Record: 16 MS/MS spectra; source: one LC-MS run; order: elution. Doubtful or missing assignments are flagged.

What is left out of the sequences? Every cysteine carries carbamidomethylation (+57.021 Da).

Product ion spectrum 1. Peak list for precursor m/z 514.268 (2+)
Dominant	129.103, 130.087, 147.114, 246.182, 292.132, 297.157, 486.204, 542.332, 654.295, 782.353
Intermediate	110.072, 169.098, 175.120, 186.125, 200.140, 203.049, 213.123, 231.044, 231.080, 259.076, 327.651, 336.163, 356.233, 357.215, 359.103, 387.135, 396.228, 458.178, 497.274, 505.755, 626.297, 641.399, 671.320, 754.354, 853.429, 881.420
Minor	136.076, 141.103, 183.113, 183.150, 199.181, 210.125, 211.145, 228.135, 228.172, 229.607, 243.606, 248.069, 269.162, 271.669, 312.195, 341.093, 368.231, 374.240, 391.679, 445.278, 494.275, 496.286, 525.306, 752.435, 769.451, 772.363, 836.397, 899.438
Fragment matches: [(129.103, "y1-H2O"), (130.087, "y1-NH3"), (141.103, "internal PA-CO"), (147.114, "y1"), (169.098, "internal PA"), (200.140, "internal QV-CO"), (228.135, "internal QV"), (228.172, "y2-H2O"), (231.080, "a2"), (246.182, "y2"), (259.076, "b2"), (271.669, "y5++"), (297.157, "internal PAQ"), (356.233, "y3-H2O"), (357.215, "y3-NH3"), (374.240, "y3"), (387.135, "b3"), (396.228, "internal QVPA"), (445.278, "y4"), (486.204, "b4"), (505.755, "prec-NH3++"), (525.306, "y5-NH3"), (542.332, "y5"), (626.297, "a6"), (641.399, "y6"), (654.295, "b6"), (752.435, "y7-NH3"), (754.354, "a7"), (782.353, "b7"), (853.429, "a8"), (881.420, "b8")]
Call: M[Oxidation]E[Dehydrated]QVPAQVK
Confidence: 90%
Not ruled out: none close
Modified residues: oxidation on M1 and dehydration on E2 | Calculated mass: 1026.5168 Da | Cleavages seen: 7 of 8 | Protein's organism: Homo sapiens | Measured neutral mass: 1026.521 Da

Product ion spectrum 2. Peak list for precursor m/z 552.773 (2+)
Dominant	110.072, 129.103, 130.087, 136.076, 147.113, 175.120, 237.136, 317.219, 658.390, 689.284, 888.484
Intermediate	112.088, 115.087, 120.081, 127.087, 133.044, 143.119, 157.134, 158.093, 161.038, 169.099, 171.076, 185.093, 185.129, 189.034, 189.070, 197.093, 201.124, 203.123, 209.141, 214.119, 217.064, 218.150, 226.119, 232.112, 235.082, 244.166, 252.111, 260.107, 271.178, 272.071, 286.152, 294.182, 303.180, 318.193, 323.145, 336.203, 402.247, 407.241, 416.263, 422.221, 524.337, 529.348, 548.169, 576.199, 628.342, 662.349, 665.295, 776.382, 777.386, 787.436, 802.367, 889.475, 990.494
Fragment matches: [(112.088, "imm(R-NH3)"), (158.093, "y1-NH3"), (175.120, "y1"), (189.070, "a2"), (217.064, "b2"), (286.152, "y2-NH3"), (303.180, "y2"), (416.263, "y3"), (529.348, "y4"), (576.199, "b5"), (658.390, "y5"), (689.284, "b6"), (787.436, "y6"), (802.367, "b7"), (888.484, "y7")]
Call: M[Oxidation]S[Dehydrated]TEEIIQR
Confidence: 90%
Not ruled out: none close
Modified residues: oxidation on M1 and dehydration on S2 | Calculated mass: 1103.5281 Da | Cleavages seen: 7 of 8 | Protein's organism: Homo sapiens | Measured neutral mass: 1103.531 Da

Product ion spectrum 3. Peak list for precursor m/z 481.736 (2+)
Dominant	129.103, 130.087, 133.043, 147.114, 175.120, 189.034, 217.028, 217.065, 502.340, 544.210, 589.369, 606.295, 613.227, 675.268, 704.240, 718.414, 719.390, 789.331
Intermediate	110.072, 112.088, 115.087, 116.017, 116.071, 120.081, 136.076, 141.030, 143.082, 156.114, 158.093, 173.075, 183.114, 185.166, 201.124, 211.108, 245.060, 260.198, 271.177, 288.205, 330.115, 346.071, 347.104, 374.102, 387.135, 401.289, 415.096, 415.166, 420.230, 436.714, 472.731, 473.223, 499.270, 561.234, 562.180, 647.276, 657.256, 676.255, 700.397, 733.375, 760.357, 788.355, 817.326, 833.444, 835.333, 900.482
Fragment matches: [(112.088, "imm(R-NH3)"), (158.093, "y1-NH3"), (175.120, "y1"), (217.065, "a2"), (245.060, "b2"), (271.177, "y2-NH3"), (288.205, "y2"), (374.102, "b3"), (401.289, "y3"), (472.731, "prec-H2O++"), (473.223, "prec-NH3++"), (502.340, "y4"), (562.180, "b5"), (589.369, "y5"), (647.276, "a6"), (657.256, "b6-H2O"), (675.268, "b6"), (700.397, "y6-H2O"), (718.414, "y6"), (760.357, "a7"), (788.355, "b7")]
Call: M[Oxidation]D[Dehydrated]ESTLLR
Confidence: 90%
Not ruled out: none close
Modified residues: oxidation on M1 and dehydration on D2 | Calculated mass: 961.4539 Da | Cleavages seen: 6 of 7 | Protein's organism: Homo sapiens | Measured neutral mass: 961.457 Da

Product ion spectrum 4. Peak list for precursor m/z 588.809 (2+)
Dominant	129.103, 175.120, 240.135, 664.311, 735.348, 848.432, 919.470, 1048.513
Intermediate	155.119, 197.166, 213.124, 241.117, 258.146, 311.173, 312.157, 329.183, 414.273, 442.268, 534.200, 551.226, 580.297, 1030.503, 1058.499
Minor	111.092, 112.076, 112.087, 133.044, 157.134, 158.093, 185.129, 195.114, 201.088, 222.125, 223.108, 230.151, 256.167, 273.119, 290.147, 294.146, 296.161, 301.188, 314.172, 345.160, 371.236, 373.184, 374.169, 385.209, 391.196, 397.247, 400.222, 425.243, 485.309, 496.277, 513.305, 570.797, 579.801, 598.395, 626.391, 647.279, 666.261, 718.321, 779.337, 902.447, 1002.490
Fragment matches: [(112.087, "imm(R-NH3)"), (133.044, "imm(C(cam))"), (157.134, "internal AL-CO"), (158.093, "y1-NH3"), (175.120, "y1"), (185.129, "internal AL"), (201.088, "internal EA"), (230.151, "a2"), (240.135, "b2-H2O"), (241.117, "b2-NH3"), (256.167, "internal ALA"), (258.146, "b2"), (273.119, "y2-NH3"), (290.147, "y2"), (296.161, "internal EAL-H2O"), (301.188, "a3"), (311.173, "b3-H2O"), (312.157, "b3-NH3"), (314.172, "internal EAL"), (329.183, "b3"), (345.160, "internal ALC"), (373.184, "y3-H2O"), (374.169, "y3-NH3"), (385.209, "internal EALA"), (391.196, "y3"), (414.273, "a4"), (425.243, "b4-NH3"), (442.268, "b4"), (485.309, "a5"), (496.277, "b5-NH3"), (513.305, "b5"), (534.200, "y4-NH3"), (551.226, "y4"), (579.801, "prec-H2O++"), (580.297, "prec-NH3++"), (598.395, "a6"), (626.391, "b6"), (647.279, "y5-NH3"), (664.311, "y5"), (718.321, "y6-NH3"), (735.348, "y6"), (848.432, "y7"), (902.447, "y8-NH3"), (919.470, "y8"), (1002.490, "b9"), (1030.503, "y9-H2O"), (1048.513, "y9")]
Call: KEALALCTDR
Confidence: 99%
Not ruled out: none close
Modified residues: only the fixed ones | Calculated mass: 1175.5969 Da | Cleavages seen: 9 of 9 | Protein's organism: Homo sapiens | Measured neutral mass: 1175.603 Da | Cleavage: one end was not made by the enzyme

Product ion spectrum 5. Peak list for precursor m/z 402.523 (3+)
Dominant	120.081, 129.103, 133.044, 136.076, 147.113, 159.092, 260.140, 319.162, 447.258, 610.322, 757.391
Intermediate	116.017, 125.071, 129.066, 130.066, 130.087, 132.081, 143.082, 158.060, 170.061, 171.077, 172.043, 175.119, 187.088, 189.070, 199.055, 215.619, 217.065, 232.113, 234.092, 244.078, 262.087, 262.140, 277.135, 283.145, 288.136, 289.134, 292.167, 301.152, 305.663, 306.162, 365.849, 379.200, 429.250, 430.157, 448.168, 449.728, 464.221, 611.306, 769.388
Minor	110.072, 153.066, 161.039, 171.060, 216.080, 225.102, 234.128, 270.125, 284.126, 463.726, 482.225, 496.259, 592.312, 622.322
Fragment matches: [(120.081, "imm(F)"), (129.103, "y1-H2O"), (130.087, "y1-NH3"), (133.044, "a1"), (136.076, "imm(Y)"), (147.113, "y1"), (159.092, "imm(W)"), (215.619, "y4-NH3++"), (234.092, "a2"), (244.078, "b2-H2O"), (260.140, "internal TW-CO"), (262.087, "b2"), (262.140, "y2"), (270.125, "internal TW-H2O"), (288.136, "internal TW"), (292.167, "internal YK"), (301.152, "y3-H2O"), (305.663, "y5++"), (306.162, "y5++ 13C"), (319.162, "y3"), (379.200, "y6++"), (429.250, "y4-H2O"), (430.157, "b3-H2O"), (447.258, "y4"), (448.168, "b3"), (463.726, "y7-NH3++"), (496.259, "internal FYKG"), (592.312, "y5-H2O"), (610.322, "y5"), (757.391, "y6")]
Call: CTWFYKGDK as its M+1 isotope
Confidence: 99%
Not ruled out: none close
Modified residues: only the fixed ones | Calculated mass: 1203.5383 Da | Cleavages seen: 7 of 8 | Protein's organism: Homo sapiens | Measured neutral mass: 1204.547 Da (M+1 peak)

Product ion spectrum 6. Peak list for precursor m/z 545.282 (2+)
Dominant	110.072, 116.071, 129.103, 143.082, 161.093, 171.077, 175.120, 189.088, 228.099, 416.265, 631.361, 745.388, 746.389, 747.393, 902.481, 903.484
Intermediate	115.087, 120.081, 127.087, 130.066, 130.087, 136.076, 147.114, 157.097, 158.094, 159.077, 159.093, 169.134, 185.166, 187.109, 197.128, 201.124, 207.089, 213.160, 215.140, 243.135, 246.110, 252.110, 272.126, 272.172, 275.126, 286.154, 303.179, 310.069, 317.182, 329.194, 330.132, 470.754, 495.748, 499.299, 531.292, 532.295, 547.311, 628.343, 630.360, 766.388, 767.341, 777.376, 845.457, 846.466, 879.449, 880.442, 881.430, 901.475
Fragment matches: [(158.094, "y1-NH3"), (161.093, "a2"), (171.077, "b2-H2O"), (175.120, "y1"), (189.088, "b2"), (228.099, "b3-H2O"), (246.110, "b3"), (272.126, "internal GVD"), (286.154, "y2-NH3"), (303.179, "y2"), (330.132, "internal DVD"), (416.265, "y3"), (531.292, "y4"), (630.360, "y5"), (745.388, "y6"), (901.475, "y8")]
Call: STGVDVDLQR
Confidence: 99%
Not ruled out: none close
Modified residues: none | Calculated mass: 1088.5462 Da | Cleavages seen: 8 of 9 | Protein's organism: Homo sapiens | Measured neutral mass: 1088.549 Da | Cleavage: one end was not made by the enzyme

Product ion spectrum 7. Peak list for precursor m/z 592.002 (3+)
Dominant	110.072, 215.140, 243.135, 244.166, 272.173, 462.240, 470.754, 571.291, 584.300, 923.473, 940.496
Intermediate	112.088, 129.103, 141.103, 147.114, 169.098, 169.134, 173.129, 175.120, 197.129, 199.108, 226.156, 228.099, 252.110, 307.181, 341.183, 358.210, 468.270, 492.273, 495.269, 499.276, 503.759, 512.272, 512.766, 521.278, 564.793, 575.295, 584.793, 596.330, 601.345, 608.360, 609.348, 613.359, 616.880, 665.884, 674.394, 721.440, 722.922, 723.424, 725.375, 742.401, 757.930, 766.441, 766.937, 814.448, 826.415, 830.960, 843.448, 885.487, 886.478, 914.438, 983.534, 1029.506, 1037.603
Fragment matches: [(110.072, "imm(H)"), (112.088, "imm(R-NH3)"), (129.103, "y1-H2O"), (147.114, "y1"), (215.140, "a2"), (226.156, "y2-H2O"), (243.135, "b2"), (244.166, "y2"), (341.183, "y3-NH3"), (358.210, "y3"), (495.269, "y4"), (608.360, "y5"), (616.880, "y10++"), (665.884, "y11-NH3++"), (674.394, "y11++"), (721.440, "y6"), (722.922, "y12++"), (723.424, "y12++ 13C"), (757.930, "y13-NH3++"), (766.441, "y13++"), (766.937, "y13++ 13C"), (814.448, "b14++"), (830.960, "y14++")]
Call: LESPN[Deamidated]REIIILHNPK
Confidence: 95%
Not ruled out: none close
Modified residues: deamidation on N5 | Calculated mass: 1772.9785 Da | Cleavages seen: 11 of 14 | Protein's organism: Homo sapiens | Measured neutral mass: 1772.984 Da

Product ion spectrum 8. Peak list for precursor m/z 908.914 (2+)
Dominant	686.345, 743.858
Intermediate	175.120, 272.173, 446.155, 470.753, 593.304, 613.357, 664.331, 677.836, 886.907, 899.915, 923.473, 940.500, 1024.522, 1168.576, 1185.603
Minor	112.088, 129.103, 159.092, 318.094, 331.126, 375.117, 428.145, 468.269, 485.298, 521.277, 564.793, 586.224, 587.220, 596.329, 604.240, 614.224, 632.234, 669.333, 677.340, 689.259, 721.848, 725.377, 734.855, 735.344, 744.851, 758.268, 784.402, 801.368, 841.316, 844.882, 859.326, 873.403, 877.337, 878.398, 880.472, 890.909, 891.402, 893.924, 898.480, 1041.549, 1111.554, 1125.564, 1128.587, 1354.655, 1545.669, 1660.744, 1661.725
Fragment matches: [(112.088, "imm(R-NH3)"), (159.092, "imm(W)"), (175.120, "y1"), (272.173, "y2"), (318.094, "internal SDD"), (331.126, "b4"), (375.117, "internal GSDD"), (428.145, "b5-H2O"), (446.155, "b5"), (468.269, "y4-NH3"), (470.753, "y8++"), (485.298, "y4"), (521.277, "y9++"), (564.793, "y10++"), (593.304, "y11++"), (596.329, "y5-NH3"), (604.240, "a6"), (613.357, "y5"), (614.224, "b6-H2O"), (632.234, "b6"), (669.333, "internal PTEQGR"), (677.340, "y12-H2O++"), (677.836, "y12-NH3++"), (686.345, "y12++"), (689.259, "b7"), (725.377, "y6-NH3"), (734.855, "y13-H2O++"), (735.344, "y13-NH3++"), (743.858, "y13++"), (801.368, "y14++"), (844.882, "y15++"), (859.326, "b9-H2O"), (873.403, "y16++"), (877.337, "b9"), (899.915, "prec-H2O++"), (923.473, "y8-NH3"), (940.500, "y8"), (1024.522, "y9-NH3"), (1041.549, "y9"), (1111.554, "y10-NH3"), (1128.587, "y10"), (1168.576, "y11-NH3"), (1185.603, "y11"), (1354.655, "y12-NH3"), (1545.669, "b15")]
Call: AGSDDWGSTPTEQGRPR
Confidence: 90%
Not ruled out: none close
Modified residues: none | Calculated mass: 1815.8136 Da | Cleavages seen: 13 of 16 | Protein's organism: Homo sapiens | Measured neutral mass: 1815.813 Da | Cleavage: one end was not made by the enzyme

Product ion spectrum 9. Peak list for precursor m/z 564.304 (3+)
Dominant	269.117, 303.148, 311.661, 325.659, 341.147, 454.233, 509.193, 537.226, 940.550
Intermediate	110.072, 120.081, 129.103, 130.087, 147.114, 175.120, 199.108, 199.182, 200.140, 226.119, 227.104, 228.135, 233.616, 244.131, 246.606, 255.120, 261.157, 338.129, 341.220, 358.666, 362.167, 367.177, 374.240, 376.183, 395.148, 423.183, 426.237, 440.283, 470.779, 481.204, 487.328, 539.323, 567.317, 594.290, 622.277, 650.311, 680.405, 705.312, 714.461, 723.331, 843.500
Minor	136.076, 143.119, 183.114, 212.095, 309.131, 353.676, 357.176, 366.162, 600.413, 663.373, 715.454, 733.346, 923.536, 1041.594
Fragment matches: nothing assigned
Call: none found
Measured neutral mass: 1689.890 Da

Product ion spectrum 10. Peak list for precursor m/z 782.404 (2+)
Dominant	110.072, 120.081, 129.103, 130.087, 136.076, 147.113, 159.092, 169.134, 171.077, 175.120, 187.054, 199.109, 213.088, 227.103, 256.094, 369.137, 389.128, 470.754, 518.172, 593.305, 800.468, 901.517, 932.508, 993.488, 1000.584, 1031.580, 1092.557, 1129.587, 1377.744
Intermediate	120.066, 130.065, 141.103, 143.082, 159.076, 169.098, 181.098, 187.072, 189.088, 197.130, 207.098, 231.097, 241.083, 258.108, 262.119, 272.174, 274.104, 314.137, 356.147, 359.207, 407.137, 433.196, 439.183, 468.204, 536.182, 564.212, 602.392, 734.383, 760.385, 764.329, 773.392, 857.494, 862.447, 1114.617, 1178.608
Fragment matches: [(120.081, "imm(F)"), (175.120, "y1"), (187.054, "b2-H2O"), (564.212, "b5"), (764.329, "b7"), (773.392, "prec-H2O++"), (800.468, "y8"), (901.517, "y9"), (1000.584, "y10")]
Call: M[Oxidation]GFT[Dehydrated]EVTPVTGASLR
Confidence: 15%
Not ruled out: M[Oxidation]GFTE[Dehydrated]VTPVTGASLR - 10%; something unlisted - 75%
Measured neutral mass: 1562.793 Da

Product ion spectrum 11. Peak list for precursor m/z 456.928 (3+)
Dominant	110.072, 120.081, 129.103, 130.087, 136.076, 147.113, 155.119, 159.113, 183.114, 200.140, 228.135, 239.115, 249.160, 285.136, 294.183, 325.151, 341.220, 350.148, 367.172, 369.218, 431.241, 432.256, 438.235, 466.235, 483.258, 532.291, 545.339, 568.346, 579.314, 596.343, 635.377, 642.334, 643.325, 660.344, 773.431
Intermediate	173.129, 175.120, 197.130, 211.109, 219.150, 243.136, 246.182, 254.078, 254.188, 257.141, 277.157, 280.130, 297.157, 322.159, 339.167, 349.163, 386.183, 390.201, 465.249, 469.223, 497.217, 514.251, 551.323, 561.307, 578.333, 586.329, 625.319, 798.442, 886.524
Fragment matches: [(110.072, "imm(H)"), (120.081, "imm(F)"), (129.103, "y1-H2O"), (130.087, "y1-NH3"), (147.113, "y1"), (155.119, "internal S[Dehydrated]L-CO"), (159.113, "a2"), (183.114, "internal S[Dehydrated]L"), (228.135, "a3"), (239.115, "internal TH"), (257.141, "internal HF-CO"), (277.157, "y2-NH3"), (285.136, "internal HF"), (294.183, "y2"), (297.157, "internal S[Dehydrated]LN"), (341.220, "a4"), (349.163, "internal QTH-H2O"), (367.172, "internal QTH"), (369.218, "b4"), (386.183, "internal THF"), (431.241, "y3"), (465.249, "b5-H2O"), (466.235, "b5-NH3"), (483.258, "b5"), (532.291, "y4"), (568.346, "a6"), (578.333, "b6-H2O"), (579.314, "b6-NH3"), (596.343, "b6"), (642.334, "y5-H2O"), (643.325, "y5-NH3"), (660.344, "y5"), (773.431, "y6"), (886.524, "y7")]
Call: SVS[Dehydrated]LNLLQTHFK
Confidence: 45%
Not ruled out: S[Dehydrated]VSLNLLQTHFK - 45%; something unlisted - 10%
Protein's organism: Homo sapiens | Measured neutral mass: 1367.762 Da

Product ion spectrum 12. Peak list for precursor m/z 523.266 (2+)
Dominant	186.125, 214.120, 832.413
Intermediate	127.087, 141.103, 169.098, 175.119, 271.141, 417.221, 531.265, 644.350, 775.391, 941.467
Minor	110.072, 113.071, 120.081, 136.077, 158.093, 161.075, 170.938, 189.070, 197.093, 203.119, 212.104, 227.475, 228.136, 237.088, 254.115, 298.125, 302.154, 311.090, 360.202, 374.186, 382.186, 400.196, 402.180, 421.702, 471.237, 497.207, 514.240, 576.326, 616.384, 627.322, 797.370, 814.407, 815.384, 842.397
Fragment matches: [(158.093, "y1-NH3"), (161.075, "internal GM-CO"), (175.119, "y1"), (186.125, "a2"), (189.070, "internal GM"), (197.093, "b2-NH3"), (214.120, "b2"), (228.136, "internal LN"), (254.115, "b3-NH3"), (271.141, "b3"), (302.154, "internal GML"), (360.202, "y3"), (374.186, "a4"), (400.196, "y4-NH3"), (402.180, "b4"), (417.221, "y4"), (514.240, "y5-NH3"), (531.265, "y5"), (627.322, "y6-NH3"), (644.350, "y6"), (775.391, "y7"), (815.384, "y8-NH3"), (832.413, "y8")]
Call: NVGMLNGGQR
Confidence: 99%
Not ruled out: none close
Modified residues: none | Calculated mass: 1044.5135 Da | Cleavages seen: 7 of 9 | Protein's organism: Homo sapiens | Measured neutral mass: 1044.517 Da | Cleavage: one end was not made by the enzyme

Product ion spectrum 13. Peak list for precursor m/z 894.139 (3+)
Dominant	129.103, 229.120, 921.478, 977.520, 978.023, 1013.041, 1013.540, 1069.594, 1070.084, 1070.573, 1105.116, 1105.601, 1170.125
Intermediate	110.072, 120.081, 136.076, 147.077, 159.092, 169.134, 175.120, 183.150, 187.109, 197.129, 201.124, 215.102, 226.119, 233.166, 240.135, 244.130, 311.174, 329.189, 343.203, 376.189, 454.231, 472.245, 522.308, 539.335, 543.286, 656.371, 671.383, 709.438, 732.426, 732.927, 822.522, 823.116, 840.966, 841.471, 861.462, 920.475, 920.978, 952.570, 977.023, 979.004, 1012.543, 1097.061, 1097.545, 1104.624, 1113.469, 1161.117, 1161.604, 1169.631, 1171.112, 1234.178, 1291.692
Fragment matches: [(175.120, "y1"), (187.109, "a2"), (215.102, "b2"), (329.189, "y3"), (343.203, "b3"), (454.231, "b4-H2O"), (472.245, "b4"), (522.308, "y5-NH3"), (539.335, "y5"), (543.286, "b5"), (656.371, "b6"), (709.438, "y7"), (732.927, "y13++"), (822.522, "y8"), (840.966, "y15++"), (841.471, "y15++ 13C"), (920.978, "y16++"), (921.478, "y16++ 13C"), (977.520, "y17++"), (978.023, "y17++ 13C"), (1013.041, "y18++"), (1013.540, "y18++ 13C"), (1069.594, "y19++"), (1105.116, "y20++"), (1161.117, "y21-NH3++"), (1169.631, "y21++"), (1291.692, "y12-NH3")]
Call: VDKEALALCTDRDLQ[Deamidated]EIGIPLGPR
Confidence: 80%
Not ruled out: something unlisted - 20%
Measured neutral mass: 2679.395 Da

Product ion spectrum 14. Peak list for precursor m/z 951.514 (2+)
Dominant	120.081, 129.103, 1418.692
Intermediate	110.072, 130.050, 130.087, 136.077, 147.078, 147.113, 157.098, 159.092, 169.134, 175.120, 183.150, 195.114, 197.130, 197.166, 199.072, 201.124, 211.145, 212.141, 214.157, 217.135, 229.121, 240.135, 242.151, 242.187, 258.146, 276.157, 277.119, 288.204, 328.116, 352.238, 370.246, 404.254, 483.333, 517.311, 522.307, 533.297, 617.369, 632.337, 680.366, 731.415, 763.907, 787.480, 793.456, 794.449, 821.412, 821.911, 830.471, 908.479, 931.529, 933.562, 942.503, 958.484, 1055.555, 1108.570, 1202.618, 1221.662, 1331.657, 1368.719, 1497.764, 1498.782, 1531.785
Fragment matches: [(120.081, "imm(F)"), (129.103, "y1-H2O"), (130.087, "y1-NH3"), (147.113, "y1"), (201.124, "internal LS"), (214.157, "internal LQ-CO"), (229.121, "internal DI"), (242.151, "internal LQ"), (242.187, "b2"), (258.146, "y2-H2O"), (276.157, "y2"), (277.119, "internal EF"), (352.238, "b3-H2O"), (370.246, "b3"), (404.254, "y3"), (483.333, "b4"), (533.297, "y4"), (680.366, "y5"), (793.456, "y6"), (821.412, "y13-H2O++"), (821.911, "y13-NH3++"), (908.479, "y7"), (942.503, "prec-NH3++"), (1055.555, "y8"), (1108.570, "b9"), (1202.618, "y9"), (1221.662, "b10"), (1331.657, "y10"), (1368.719, "b11"), (1418.692, "y11"), (1497.764, "b12"), (1531.785, "y12")]
Call: KLQLSEFFDIFEKEK as its M+1 isotope
Confidence: 99%
Not ruled out: none close
Modified residues: none | Calculated mass: 1899.9982 Da | Cleavages seen: 13 of 14 | Protein's organism: Homo sapiens | Measured neutral mass: 1901.013 Da (M+1 peak)

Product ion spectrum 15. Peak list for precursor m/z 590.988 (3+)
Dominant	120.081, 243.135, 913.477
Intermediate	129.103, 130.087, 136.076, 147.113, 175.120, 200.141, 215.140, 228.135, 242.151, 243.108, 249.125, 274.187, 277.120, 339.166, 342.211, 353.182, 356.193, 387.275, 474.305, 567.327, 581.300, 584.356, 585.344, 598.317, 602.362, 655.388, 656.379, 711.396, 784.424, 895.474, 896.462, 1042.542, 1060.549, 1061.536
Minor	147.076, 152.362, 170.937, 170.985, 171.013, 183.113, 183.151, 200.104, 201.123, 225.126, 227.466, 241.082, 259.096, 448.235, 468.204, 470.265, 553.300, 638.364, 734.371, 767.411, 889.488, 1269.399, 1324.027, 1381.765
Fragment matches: nothing assigned
Call: not identified
Measured neutral mass: 1769.942 Da

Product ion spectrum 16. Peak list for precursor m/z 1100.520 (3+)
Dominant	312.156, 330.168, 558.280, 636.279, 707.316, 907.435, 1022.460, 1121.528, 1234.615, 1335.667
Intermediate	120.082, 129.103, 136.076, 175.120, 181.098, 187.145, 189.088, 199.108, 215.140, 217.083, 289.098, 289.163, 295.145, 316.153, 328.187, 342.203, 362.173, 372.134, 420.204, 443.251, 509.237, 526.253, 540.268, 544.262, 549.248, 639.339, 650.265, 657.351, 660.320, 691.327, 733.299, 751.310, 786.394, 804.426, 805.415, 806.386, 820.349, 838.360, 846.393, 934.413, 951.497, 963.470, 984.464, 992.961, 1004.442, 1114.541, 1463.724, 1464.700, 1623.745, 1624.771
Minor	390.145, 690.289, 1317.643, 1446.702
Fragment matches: [(120.082, "imm(F)"), (136.076, "imm(Y)"), (175.120, "y1"), (181.098, "internal PT-H2O"), (187.145, "internal TI-CO"), (189.088, "a2"), (199.108, "internal PT"), (215.140, "internal TI"), (217.083, "b2"), (289.098, "internal CQ"), (289.163, "y2"), (295.145, "internal FF"), (312.156, "b3-H2O"), (316.153, "internal VDT"), (328.187, "internal LDV"), (330.168, "b3"), (342.203, "internal ILD"), (362.173, "internal DVF"), (372.134, "internal CQT-H2O"), (390.145, "internal CQT"), (420.204, "y3"), (443.251, "b4"), (540.268, "b5-H2O"), (549.248, "y4"), (558.280, "b5"), (636.279, "y5"), (639.339, "b6-H2O"), (650.265, "internal PTYCQ"), (657.351, "b6"), (690.289, "y6-NH3"), (707.316, "y6"), (751.310, "internal PTYCQT"), (804.426, "b7"), (806.386, "y7"), (907.435, "y8"), (951.497, "b8"), (992.961, "y17++"), (1004.442, "y9-H2O"), (1022.460, "y9"), (1114.541, "b9"), (1121.528, "y10"), (1234.615, "y11"), (1317.643, "y12-H2O"), (1335.667, "y12"), (1446.702, "y13-NH3"), (1463.724, "y13"), (1623.745, "y14")]
Call: DTILDVFFYNSPTYCQTIVDTVASEMNR
Confidence: 99%
Not ruled out: none close
Modified residues: only the fixed ones | Calculated mass: 3298.5162 Da | Cleavages seen: 23 of 27 | Protein's organism: Homo sapiens | Measured neutral mass: 3298.538 Da | Cleavage: one end was not made by the enzyme

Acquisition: Sample source (organism): Homo sapiens. The sample: strain: 293T; material: cell lysate; genotype: FLAG-DDHD2 overexpression; treatment: oleic acid; extract: anti-FLAG immunoprecipitation. Proteolysis was carried out with trypsin. Fragmentation: HCD; instrument: Orbitrap Fusion Lumos.